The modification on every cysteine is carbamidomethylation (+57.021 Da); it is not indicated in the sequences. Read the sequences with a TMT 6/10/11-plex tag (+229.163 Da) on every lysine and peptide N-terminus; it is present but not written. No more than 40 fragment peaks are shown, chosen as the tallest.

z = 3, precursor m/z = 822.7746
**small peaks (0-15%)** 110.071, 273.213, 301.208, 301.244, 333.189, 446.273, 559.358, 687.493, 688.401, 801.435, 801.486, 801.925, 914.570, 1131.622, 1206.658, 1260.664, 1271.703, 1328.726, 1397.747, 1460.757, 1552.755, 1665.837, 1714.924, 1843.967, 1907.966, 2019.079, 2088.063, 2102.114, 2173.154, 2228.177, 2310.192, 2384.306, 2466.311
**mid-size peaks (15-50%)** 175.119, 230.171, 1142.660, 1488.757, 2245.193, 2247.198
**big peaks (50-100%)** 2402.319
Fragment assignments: 175.119 [y1]; 230.171 [tag ion]; 273.213 [a1]; 301.208 [b1]; 333.189 [y3]; 446.273 [y4]; 559.358 [y5]; 688.401 [y6]; 801.486 [y7]; 914.570 [y8]; 1131.622 [y10]; 1142.660 [b8-64]; 1206.658 [b8]; 1260.664 [y11]; 1271.703 [b9-64]; 1328.726 [b10-64]; 1488.757 [b11-64]; 1552.755 [b11]; 1665.837 [b12]; 1714.924 [b13-64]; 1843.967 [b14-64]; 1907.966 [b14]; 2019.079 [y17]; 2102.114 [y18-64]; 2466.311 [precursor]
Best hit: AM(ox)KGAGTDEGCLIEILASR, 0.99
PTMs: oxidation on M2 | Elemental formula: C98[13C]8H182N26[15N]2O34S2 | Precursor error: -0.2 ppm | Bonds covered: 11 of 18 | Protein: Annexin A4 (ANXA4, P09525) | Precursor neutral mass: 2465.302 Da

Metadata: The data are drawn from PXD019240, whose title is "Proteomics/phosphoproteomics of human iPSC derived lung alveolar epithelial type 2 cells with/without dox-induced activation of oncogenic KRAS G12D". The material is from Homo sapiens. Sample details: strain: iPSC line with NKX2-1 GFP and SFTPC tdTomato reporters; material: iPSC-derived alveolar epithelial type 2 cells; genotype: doxycycline-inducible KRAS G12D in AAVS1; extract: whole proteome; tmt mix: doxycycline vs vehicle. Cleavage enzyme: trypsin. The data come from Q Exactive HF-X. These are deconvoluted peaks, so an ion of higher charge, the precursor included, can appear at its 1+ m/z.